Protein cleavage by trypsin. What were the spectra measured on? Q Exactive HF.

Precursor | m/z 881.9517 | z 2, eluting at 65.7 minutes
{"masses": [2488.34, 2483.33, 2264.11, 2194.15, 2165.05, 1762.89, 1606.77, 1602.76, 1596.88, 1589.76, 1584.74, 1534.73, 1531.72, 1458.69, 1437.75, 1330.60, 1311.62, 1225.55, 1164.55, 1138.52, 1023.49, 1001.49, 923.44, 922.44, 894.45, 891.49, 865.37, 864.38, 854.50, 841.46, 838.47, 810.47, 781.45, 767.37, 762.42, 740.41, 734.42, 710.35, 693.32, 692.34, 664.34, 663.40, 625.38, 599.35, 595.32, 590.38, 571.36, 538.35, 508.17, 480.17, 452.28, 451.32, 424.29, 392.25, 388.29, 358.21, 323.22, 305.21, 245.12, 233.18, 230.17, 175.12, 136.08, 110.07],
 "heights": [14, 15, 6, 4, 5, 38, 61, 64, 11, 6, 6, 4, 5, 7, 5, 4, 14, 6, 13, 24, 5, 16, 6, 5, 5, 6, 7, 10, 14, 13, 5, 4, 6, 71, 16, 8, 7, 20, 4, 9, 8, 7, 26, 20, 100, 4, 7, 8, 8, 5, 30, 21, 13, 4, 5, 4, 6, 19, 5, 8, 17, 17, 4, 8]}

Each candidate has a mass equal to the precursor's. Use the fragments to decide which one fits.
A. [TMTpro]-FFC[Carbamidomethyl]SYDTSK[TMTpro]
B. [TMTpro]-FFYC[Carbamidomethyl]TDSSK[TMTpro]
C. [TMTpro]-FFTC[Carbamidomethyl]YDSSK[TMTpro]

[TMTpro]-FFYC[Carbamidomethyl]TDSSK[TMTpro], labeled B. b and y ions with a match: 7 for A, 15 for B and 11 for C.

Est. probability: 99%
Identified fragments: 136.08 -> Imm-Y | 305.21 -> whole tag | 424.29 -> a1 | 451.32 -> y1 | 452.28 -> b1 | 538.35 -> y2 | 571.36 -> a2 | 599.35 -> b2 | 625.38 -> y3 | 734.42 -> a3 | 740.41 -> y4 | 762.42 -> b3 | 841.46 -> y5 | 894.45 -> a4 | 922.44 -> b4 | 1001.49 -> y6 | 1023.49 -> b5 | 1138.52 -> b6 | 1164.55 -> y7 | 1225.55 -> b7 | 1311.62 -> y8 | 1762.89 -> p